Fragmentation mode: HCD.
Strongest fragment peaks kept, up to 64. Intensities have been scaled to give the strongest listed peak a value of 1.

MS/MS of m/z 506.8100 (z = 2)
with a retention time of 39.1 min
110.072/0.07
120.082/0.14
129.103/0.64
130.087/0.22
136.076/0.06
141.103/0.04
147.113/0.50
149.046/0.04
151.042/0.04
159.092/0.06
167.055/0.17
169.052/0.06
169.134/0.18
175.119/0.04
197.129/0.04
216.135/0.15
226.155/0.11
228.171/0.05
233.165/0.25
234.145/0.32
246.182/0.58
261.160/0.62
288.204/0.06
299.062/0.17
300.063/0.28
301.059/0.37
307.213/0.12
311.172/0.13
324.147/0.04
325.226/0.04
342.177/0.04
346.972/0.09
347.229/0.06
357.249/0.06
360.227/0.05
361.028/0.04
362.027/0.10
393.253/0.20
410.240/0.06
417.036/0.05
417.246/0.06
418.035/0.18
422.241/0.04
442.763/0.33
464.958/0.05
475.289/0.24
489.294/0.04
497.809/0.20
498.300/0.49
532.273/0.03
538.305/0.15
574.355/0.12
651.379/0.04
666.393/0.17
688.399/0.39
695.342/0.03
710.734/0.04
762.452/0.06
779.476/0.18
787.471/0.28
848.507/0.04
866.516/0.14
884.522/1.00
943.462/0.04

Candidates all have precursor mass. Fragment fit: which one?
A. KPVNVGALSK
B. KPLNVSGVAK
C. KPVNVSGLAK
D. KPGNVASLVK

A (KPVNVGALSK). For the b and y ions, the match counts are 14 for A, 6 for B, 10 for C and 7 for D.

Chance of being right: 90%
Labelled peaks:
* 884.522 = y9+
* 129.103 = y1-H2O+
* 261.160 = b5-NH3++
* 147.113 = y1+
* 498.300 = precursor-NH3++
* 688.399 = y7+
* 442.763 = y9++
* 234.145 = y2+
* 787.471 = y8+
* 475.289 = y5+
* 130.087 = y1-NH3+
* 497.809 = precursor-H2O++
* 779.476 = b8+
* 169.134 = int PV-CO
* 666.393 = b7+
* 216.135 = y2-H2O+
* 866.516 = b9+
* 311.172 = int PVN
* 307.213 = b3-H2O+
* 574.355 = y6+
* 226.155 = b2+
* 410.240 = int PVNV
* 347.229 = y3+
* 762.452 = b8-NH3+
* 848.507 = b9-H2O+
* 197.129 = int PV
* 422.241 = b4-NH3+
* 325.226 = b3+
* 342.177 = int NVGA